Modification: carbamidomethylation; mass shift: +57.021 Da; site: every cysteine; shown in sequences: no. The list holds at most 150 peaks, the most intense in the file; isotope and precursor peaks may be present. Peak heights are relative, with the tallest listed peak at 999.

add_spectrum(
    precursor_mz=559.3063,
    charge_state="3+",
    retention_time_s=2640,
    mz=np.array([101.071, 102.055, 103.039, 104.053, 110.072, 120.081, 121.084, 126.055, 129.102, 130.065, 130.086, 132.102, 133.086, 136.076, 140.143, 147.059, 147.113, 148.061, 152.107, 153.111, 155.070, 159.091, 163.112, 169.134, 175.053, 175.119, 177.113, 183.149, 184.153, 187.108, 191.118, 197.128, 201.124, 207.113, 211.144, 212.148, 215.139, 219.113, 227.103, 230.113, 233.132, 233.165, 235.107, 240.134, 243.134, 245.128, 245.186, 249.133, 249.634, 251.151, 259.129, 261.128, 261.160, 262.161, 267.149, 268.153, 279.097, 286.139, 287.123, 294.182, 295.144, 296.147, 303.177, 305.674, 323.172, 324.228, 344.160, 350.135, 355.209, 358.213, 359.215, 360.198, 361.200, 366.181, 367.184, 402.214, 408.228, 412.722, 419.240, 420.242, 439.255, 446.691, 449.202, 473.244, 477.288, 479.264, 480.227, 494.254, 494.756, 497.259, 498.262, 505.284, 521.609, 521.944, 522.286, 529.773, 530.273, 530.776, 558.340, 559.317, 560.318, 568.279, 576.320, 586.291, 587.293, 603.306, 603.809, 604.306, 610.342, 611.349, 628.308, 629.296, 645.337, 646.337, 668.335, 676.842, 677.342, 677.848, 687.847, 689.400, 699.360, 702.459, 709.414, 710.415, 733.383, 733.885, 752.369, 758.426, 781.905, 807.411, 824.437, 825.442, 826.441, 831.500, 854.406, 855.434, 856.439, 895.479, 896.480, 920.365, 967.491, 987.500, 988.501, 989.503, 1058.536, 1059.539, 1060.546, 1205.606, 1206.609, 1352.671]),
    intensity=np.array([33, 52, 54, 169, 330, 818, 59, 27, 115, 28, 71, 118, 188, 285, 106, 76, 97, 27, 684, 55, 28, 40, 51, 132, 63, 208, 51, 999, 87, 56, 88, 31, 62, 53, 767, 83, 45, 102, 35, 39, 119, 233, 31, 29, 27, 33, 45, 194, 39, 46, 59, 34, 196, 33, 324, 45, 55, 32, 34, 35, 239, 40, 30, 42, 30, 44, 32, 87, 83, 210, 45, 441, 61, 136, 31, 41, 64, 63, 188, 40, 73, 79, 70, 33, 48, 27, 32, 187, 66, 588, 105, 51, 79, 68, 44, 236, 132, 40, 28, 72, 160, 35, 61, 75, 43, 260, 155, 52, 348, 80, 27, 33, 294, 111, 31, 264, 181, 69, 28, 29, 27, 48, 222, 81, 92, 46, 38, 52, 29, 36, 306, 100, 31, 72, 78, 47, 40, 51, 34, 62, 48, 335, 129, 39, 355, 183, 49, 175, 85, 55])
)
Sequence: IPLFFAYDVLHGQR
Match confidence: 0.99
Other contenders: none close
PTMs: none | Formula: C81H118N20O19 | Monoisotopic mass: 1674.8882 Da | Explained intensity: 71% | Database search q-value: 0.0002 | Protein match: Periplasmic beta-glucosidase (bglX, P33363) | Protein's organism: Escherichia coli | Order not fixed by the main ion series: none
Peak annotations: 175.119 is y(1), 303.177 is y(2), 360.198 is y(3), 497.259 is y(4), 249.133 is y(4)²⁺, 610.342 is y(5), 305.674 is y(5)²⁺, 709.414 is y(6), 355.209 is y(6)²⁺, 824.437 is y(7), 412.722 is y(7)²⁺, 987.500 is y(8), 494.254 is y(8)²⁺, 1058.536 is y(9), 529.773 is y(9)²⁺, 1205.606 is y(10), 603.306 is y(10)²⁺, 1352.671 is y(11), 676.842 is y(11)²⁺, 733.383 is y(12)²⁺, 781.905 is y(13)²⁺, 521.609 is y(13)³⁺, 211.144 is b(2), 324.228 is b(3), 689.400 is b(6), 967.491 is b(8), 480.227 is y(4)-NH3, 807.411 is y(7)-NH3, 183.149 is a(2), 191.118 is internal FA-CO, 207.113 is internal AY-CO, 219.113 is internal FA, 233.165 is internal LF-CO, 235.107 is internal AY, 251.151 is internal LH, 261.160 is internal LF, 267.149 is internal FF-CO, 279.097 is internal YD, 295.144 is internal FF, 350.135 is internal AYD, 358.213 is internal PLF, 366.181 is internal FFA, 408.228 is internal LFF, 449.202 is internal AYDV, 479.264 is internal LFFA, 505.284 is internal PLFF, 576.320 is internal PLFFA, 101.071 is imm. Q, 110.072 is imm. H, 120.081 is imm. F, 136.076 is imm. Y, 121.084 is imm. F M+1, 184.153 is a(2) M+1, 212.148 is b(2) M+1, 249.634 is y(4)²⁺ M+1, 262.161 is internal LF M+1, 268.153 is internal FF-CO M+1, 296.147 is internal FF M+1, 359.215 is internal PLF M+1, 361.200 is y(3) M+1, 367.184 is internal FFA M+1, 494.756 is y(8)²⁺ M+1, 498.262 is y(4) M+1, 521.944 is y(13)³⁺ M+1, 530.273 is y(9)²⁺ M+1, 530.776 is y(9)²⁺ M+2, 603.809 is y(10)²⁺ M+1, 604.306 is y(10)²⁺ M+2, 611.349 is y(5) M+1, 677.342 is y(11)²⁺ M+1, 677.848 is y(11)²⁺ M+2, 710.415 is y(6) M+1, 733.885 is y(12)²⁺ M+1, 825.442 is y(7) M+1, 826.441 is y(7) M+2, 988.501 is y(8) M+1, 989.503 is y(8) M+2, 1059.539 is y(9) M+1, 1060.546 is y(9) M+2, 1206.609 is y(10) M+1

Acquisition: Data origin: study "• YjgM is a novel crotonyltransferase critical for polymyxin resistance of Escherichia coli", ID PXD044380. The sample comes from Escherichia coli. Recorded for this sample: material: whole-cell protein; genotype: wild type; extract: crotonyl-lysine peptide enrichment. Protease: trypsin. Fragmentation was carried out by HCD, with Q Exactive as the instrument.